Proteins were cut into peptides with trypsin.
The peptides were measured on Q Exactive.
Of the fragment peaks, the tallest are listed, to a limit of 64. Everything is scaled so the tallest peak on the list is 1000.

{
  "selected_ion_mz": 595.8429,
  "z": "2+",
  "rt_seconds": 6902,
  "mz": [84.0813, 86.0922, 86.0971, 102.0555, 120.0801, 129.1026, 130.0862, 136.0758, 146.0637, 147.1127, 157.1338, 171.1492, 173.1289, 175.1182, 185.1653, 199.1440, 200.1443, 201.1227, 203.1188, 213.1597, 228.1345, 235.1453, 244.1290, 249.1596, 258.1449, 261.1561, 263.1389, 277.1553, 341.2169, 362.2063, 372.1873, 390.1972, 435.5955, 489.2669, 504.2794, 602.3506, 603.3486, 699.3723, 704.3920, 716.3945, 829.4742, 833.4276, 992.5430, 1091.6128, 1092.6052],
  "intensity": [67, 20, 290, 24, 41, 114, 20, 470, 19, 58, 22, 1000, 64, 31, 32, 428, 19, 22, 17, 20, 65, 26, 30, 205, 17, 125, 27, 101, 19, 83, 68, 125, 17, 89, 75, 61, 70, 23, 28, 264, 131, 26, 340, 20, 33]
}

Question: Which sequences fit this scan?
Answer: VVYINLVENK
Match probability: 99%
Alternative assignments: none close

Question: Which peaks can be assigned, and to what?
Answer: 171.1492 [a2] | 136.0758 [immonium Y] | 199.1440 [b2] | 992.5430 [y8] | 86.0971 [immonium L/I] | 716.3945 [y6] | 249.1596 [internal YI-CO] | 829.4742 [y7] | 261.1561 [y2] | 390.1972 [y3] | 129.1026 [y1-H2O] | 277.1553 [internal YI] | 489.2669 [y4] | 362.2063 [b3] | 504.2794 [internal YINL] | 372.1873 [y3-H2O] | 84.0813 [immonium K-NH3] | 228.1345 [internal IN] | 602.3506 [y5] | 147.1127 [y1] | 185.1653 [internal LV-CO] | 244.1290 [y2-NH3] | 263.1389 [internal VY] | 235.1453 [internal VY-CO] | 102.0555 [immonium E] | 699.3723 [y6-NH3] | 213.1597 [internal LV] | 1091.6128 [y9] | 130.0862 [y1-NH3] | 341.2169 [internal INL]

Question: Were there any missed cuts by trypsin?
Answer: No missed cleavages.

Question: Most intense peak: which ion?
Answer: For m/z 171.1492, the assignment is a2: the first 2 residues (VV), charge 1+, minus CO.

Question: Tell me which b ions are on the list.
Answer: b2 and b3.

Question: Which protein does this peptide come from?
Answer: Uncharacterized protein (THAPSDRAFT_25840, B8CG97, Thalassiosira pseudonana), residues 178 to 187.